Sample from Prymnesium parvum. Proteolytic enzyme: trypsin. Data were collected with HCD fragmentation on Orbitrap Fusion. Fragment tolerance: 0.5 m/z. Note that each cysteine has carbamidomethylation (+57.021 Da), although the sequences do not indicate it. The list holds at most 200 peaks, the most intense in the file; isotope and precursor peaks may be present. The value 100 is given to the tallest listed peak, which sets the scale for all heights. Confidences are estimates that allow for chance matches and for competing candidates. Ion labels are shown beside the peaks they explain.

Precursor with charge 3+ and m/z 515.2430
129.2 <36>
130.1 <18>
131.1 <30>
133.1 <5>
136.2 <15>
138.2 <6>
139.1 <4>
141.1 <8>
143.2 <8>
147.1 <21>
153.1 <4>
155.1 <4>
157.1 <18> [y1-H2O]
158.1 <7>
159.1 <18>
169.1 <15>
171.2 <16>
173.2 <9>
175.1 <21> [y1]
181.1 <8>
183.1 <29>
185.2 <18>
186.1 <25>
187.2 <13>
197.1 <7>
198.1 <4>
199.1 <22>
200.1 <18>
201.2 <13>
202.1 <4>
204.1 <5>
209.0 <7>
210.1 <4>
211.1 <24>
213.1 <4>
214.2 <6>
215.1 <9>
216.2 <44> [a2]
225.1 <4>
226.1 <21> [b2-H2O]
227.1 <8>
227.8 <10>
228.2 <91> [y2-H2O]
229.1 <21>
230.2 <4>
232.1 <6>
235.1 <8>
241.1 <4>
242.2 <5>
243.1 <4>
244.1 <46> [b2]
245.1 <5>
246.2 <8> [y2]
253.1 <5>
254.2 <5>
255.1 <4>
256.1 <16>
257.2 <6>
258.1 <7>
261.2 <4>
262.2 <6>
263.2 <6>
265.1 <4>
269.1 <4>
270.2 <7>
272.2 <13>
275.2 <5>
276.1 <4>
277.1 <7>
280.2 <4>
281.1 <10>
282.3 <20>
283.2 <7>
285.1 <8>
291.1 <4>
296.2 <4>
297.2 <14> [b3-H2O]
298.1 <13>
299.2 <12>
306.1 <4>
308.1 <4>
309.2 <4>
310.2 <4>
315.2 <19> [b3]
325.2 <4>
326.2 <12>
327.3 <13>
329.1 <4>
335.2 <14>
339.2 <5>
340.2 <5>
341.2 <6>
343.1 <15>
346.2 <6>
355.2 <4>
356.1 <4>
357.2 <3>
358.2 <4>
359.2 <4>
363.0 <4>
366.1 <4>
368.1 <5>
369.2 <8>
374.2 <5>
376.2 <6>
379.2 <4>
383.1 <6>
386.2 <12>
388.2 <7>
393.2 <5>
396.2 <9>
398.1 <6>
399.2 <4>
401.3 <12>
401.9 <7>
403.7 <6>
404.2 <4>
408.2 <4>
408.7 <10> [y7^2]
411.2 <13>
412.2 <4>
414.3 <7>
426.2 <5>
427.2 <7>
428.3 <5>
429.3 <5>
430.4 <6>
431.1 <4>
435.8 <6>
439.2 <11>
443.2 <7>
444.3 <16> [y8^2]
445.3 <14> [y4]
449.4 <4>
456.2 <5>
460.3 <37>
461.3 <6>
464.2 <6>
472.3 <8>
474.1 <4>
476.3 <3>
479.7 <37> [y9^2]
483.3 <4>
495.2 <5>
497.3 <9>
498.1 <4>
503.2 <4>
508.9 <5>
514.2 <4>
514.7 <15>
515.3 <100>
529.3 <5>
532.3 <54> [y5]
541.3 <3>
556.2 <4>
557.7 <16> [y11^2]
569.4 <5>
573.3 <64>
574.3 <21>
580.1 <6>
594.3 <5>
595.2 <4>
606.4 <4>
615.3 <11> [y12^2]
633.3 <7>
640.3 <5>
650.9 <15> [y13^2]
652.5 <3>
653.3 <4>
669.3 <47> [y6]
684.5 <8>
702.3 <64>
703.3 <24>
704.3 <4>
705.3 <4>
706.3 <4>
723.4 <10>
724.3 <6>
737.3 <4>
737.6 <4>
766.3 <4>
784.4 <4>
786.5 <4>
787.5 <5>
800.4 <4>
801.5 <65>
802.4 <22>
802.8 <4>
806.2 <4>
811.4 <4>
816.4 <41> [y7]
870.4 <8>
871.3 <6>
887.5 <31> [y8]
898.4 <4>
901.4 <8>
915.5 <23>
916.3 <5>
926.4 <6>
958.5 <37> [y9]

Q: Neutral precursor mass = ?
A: The calculation (m/z − 1.00728) × 3 returns 1542.707 Da.

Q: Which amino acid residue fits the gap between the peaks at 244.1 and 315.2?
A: Peak-to-peak difference 71.1; matches alanine (A), residue mass 71.0.

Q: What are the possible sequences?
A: NEADGVAAFHSAQAR (0.99)

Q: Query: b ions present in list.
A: b2 and b3.

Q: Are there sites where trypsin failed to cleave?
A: None.

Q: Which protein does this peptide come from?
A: LOV domain-containing protein (AB1Y20_009768, A0AB34K2J2), residues 1054 to 1068.